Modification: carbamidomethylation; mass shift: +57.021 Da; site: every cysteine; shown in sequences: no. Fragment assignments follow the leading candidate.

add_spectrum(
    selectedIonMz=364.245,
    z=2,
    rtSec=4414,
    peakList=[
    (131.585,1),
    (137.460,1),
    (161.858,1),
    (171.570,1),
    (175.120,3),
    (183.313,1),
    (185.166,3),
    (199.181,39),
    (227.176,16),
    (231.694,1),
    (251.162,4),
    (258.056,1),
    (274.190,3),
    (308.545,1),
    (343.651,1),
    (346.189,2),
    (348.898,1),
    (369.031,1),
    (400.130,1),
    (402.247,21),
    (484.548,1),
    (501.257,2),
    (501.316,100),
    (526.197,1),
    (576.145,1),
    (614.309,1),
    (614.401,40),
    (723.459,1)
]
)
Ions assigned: y1 +R 175.120, y4 +AVG 402.247, y5 +V 501.316, y5 2+ 251.162, y6 +L 614.401, b2 +LL 227.176, a2 199.181
Putative peptide: LLVAVGR
Conf.: 0.95
Cleavages seen: 4 of 6
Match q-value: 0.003
Taxon: Saccharomyces cerevisiae
Cleavage: one end was not made by the enzyme

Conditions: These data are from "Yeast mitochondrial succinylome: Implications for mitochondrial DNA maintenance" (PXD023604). The biological source of the sample is Saccharomyces cerevisiae. Digested with trypsin. Note that the data were acquired on LTQ Orbitrap Elite with HCD fragmentation.